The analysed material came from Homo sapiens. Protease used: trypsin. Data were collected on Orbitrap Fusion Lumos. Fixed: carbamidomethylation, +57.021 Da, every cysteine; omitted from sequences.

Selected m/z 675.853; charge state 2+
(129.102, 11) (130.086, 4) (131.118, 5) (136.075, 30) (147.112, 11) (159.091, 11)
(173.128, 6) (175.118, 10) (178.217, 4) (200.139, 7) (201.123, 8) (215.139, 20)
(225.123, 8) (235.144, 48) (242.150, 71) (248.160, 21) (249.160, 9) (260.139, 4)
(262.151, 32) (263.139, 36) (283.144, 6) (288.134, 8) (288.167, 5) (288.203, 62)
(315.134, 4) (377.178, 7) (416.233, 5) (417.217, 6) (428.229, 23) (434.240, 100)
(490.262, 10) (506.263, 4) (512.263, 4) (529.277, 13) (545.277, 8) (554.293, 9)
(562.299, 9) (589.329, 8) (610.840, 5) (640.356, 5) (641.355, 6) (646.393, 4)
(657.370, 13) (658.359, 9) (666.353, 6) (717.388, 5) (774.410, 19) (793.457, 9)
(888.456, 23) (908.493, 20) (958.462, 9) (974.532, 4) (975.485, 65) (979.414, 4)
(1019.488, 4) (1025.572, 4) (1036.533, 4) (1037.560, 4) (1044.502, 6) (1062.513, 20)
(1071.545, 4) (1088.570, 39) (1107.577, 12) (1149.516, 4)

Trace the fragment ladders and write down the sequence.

With m/z 675.853 and charge 2+, the precursor has a neutral mass of 1349.691 Da.

y series, read from the C-terminus, starting from water plus a proton (19.018):
y1 175.118: +156.100 = R
y2 262.151: +87.033 = S
y3 377.178: +115.027 = D
y4 490.262: +113.084 = L/I
y5 589.329: +99.067 = V
y6 717.388: +128.059 = Q
y7 774.410: +57.022 = G
y8 888.456: +114.046 = N
y9 975.485: +87.029 = S
y10 1088.570: +113.085 = L/I
Gap between the last y ion and the whole peptide (MH+): 262.13 = a gap that may be V + Y (this step gives no order)

b ions: N-terminus first, starting mass one proton (1.007):
b2 263.139: +262.132 = a gap that may be V + Y (this step gives no order)
b? 974.532: +711.393 = residues not identified by this step
MH+ - H2O - last b ion: 358.16 = residues not identified by this step

Sequence with mass gaps: {262.132}LSNGQVLDSR. Leu and Ile weigh the same, so both are written L.

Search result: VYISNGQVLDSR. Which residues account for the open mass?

262.132 = VY (calculated 262.132)
The peptide's calculated mass is 1349.694 Da.

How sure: confident, 99%
Marked peaks:
136.08 → Imm-Y
175.12 → y1
235.14 → a2
262.15 → y2
263.14 → b2
377.18 → y3
490.26 → y4
589.33 → y5
717.39 → y6
774.41 → y7
888.46 → y8
958.46 → y9-NH3
974.53 → b9
975.49 → y9
1071.55 → b10-H2O
1088.57 → y10